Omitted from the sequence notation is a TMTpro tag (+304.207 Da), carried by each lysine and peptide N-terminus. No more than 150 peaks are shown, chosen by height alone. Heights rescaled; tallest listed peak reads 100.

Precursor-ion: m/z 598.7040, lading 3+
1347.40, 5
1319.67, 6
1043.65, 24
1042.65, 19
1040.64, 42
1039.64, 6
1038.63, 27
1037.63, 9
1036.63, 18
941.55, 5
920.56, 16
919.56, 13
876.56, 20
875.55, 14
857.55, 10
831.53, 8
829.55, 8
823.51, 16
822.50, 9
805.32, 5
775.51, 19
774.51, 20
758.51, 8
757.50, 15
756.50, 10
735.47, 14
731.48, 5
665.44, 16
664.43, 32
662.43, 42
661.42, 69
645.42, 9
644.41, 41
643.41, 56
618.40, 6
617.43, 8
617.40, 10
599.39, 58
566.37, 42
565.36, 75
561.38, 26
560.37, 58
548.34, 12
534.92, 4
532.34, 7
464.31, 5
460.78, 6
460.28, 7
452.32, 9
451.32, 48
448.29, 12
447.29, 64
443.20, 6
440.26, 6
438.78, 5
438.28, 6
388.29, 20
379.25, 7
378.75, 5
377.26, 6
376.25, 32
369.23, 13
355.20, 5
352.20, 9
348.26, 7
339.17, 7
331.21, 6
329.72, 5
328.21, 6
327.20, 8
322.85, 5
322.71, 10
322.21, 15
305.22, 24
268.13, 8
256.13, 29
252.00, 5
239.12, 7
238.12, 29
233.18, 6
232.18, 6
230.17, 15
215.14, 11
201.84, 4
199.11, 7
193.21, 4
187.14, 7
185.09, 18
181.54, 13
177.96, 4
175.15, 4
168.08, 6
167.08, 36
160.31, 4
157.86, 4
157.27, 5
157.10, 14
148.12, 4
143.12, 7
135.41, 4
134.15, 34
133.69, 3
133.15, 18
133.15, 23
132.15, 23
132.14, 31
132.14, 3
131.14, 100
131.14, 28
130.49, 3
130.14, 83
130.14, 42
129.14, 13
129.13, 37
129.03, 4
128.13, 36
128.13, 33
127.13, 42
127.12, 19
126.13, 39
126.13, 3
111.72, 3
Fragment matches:
* 126.13 = tag reporter
* 126.13 = tag reporter
* 127.12 = tag reporter
* 127.13 = tag reporter
* 128.13 = tag reporter
* 128.13 = tag reporter
* 129.13 = tag reporter
* 129.14 = tag reporter
* 130.14 = tag reporter
* 130.14 = tag reporter
* 131.14 = tag reporter
* 131.14 = tag reporter
* 132.14 = tag reporter
* 132.14 = tag reporter
* 132.15 = tag reporter
* 133.15 = tag reporter
* 133.15 = tag reporter
* 134.15 = tag reporter
* 157.10 = int(PS-28)
* 167.08 = int(PS-18)
* 168.08 = int(PS-18) iso1
* 185.09 = int(PS)
* 187.14 = int(LT-28)
* 199.11 = int(TP)
* 215.14 = int(LT)
* 238.12 = int(PSA-18)
* 239.12 = int(PSA-18) iso1
* 256.13 = int(PSA)
* 305.22 = whole tag
* 348.26 = a(1)
* 355.20 = int(PSAV)
* 376.25 = b(1)
* 377.26 = b(1) iso1
* 447.29 = b(2)
* 448.29 = b(2) iso1
* 451.32 = y(1)
* 452.32 = y(1) iso1
* 460.28 = y(6)^2+
* 460.78 = y(6)^2+ iso1
* 548.34 = y(2)-17
* 560.37 = b(3)
* 561.38 = b(3) iso1
* 565.36 = y(2)
* 566.37 = y(2) iso1
* 643.41 = b(4)-18
* 644.41 = b(4)-18 iso1
* 645.42 = b(4)-18 iso2
* 661.42 = b(4)
* 662.43 = b(4) iso1
* 664.43 = y(3)
* 665.44 = y(3) iso1
* 735.47 = y(4)
* 756.50 = b(5)-18
* 774.51 = b(5)
* 775.51 = b(5) iso1
* 822.50 = y(5)
* 857.55 = b(6)-18
* 875.55 = b(6)
* 919.56 = y(6)
Sequences that fit:
1. AALTLTPSAVNK: confident
Modified residues: only the fixed ones
Precursor error: -0.3 ppm
Matched intensity: 72%
Bonds covered: 11 of 11
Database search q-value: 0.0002
Residues whose order the peaks leave open: none

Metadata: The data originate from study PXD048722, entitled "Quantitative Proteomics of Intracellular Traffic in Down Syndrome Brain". Material from Mus musculus was analysed. Sample conditions: strain: Ts65Dn x B6C3F1 offspring; material: cerebral cortex synaptic fraction; extract: Triton-insoluble synaptic fraction. Proteins were proteolysed with trypsin. Spectra were acquired on Orbitrap Fusion.